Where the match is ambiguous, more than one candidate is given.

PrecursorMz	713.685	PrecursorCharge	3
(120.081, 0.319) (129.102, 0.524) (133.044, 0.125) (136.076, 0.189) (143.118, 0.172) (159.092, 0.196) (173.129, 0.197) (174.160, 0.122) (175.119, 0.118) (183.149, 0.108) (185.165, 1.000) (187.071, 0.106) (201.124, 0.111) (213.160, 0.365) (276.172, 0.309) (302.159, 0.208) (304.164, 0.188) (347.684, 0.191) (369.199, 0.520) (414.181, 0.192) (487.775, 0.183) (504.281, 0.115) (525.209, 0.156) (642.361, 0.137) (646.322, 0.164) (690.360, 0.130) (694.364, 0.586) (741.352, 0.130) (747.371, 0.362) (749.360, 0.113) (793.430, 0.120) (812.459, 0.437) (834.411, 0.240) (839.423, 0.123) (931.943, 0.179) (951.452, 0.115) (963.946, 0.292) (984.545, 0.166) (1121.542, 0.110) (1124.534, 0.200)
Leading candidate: IVGELEQM(ox)VSEDVPLDH(cam)R
Estimated probability: 0.40
Close rivals: none found
Precursor neutral mass: 2138.033 Da
Peaks accounted for: y1 at 175.119, a2 at 185.165, b2 at 213.160, y5(2+) at 347.684, y2 at 369.199, y5 at 694.364, y6 at 793.430, y16-CH4SO(2+) at 931.943, y16(2+) at 963.946, y9 at 1124.534

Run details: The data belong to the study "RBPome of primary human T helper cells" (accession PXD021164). Sample source (organism): Homo sapiens. Conditions of this sample: material: induced regulatory CD4+ T cells; treatment: UV crosslinking; extract: oligo-dT RNA interactome capture eluate, RNase treated. The protein sample was treated with trypsin for digestion. Measured on Q Exactive HF (HCD).